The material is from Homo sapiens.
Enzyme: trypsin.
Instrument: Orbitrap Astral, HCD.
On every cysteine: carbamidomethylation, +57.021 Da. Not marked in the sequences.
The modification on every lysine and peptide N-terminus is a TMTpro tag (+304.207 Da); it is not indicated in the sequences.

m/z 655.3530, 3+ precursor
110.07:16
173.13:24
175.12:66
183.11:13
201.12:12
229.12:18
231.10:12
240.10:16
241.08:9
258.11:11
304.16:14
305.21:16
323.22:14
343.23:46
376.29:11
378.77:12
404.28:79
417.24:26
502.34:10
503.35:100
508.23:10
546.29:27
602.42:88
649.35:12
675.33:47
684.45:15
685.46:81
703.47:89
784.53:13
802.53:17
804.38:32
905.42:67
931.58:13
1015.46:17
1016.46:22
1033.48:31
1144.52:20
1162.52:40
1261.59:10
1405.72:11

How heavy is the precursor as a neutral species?
1963.037 Da = 3 × (m/z − 1.00728).

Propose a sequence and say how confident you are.
VVVTVEQTEEELER
Confidence: 99%

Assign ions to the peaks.
  173.13 internal-VT-CO
  175.12 y1
  183.11 internal-VT-H2O
  201.12 internal-VT
  229.12 internal-VE
  231.10 internal-TE
  240.10 internal-EQ-H2O
  258.11 internal-EQ
  304.16 y2
  305.21 cleaved tag
  376.29 a1
  404.28 b1
  417.24 y3
  503.35 b2
  508.23 y8-H2O 2+
  546.29 y4
  602.42 b3
  649.35 p-H2O 3+
  675.33 y5
  685.46 b4-H2O
  703.47 b4
  784.53 b5-H2O
  802.53 b5
  804.38 y6
  905.42 y7
  931.58 b6
  1015.46 y8-H2O
  1016.46 y8-NH3
  1033.48 y8
  1144.52 y9-H2O
  1162.52 y9
  1261.59 y10

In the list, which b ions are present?
b1, b2, b3, b4, b5 and b6.

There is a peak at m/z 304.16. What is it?
m/z 304.16 is labelled y2, which refers to the last 2 residues (ER), charge 1+.

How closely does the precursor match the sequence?
The m/z calculates to 655.3551, so the error is -3.2 ppm.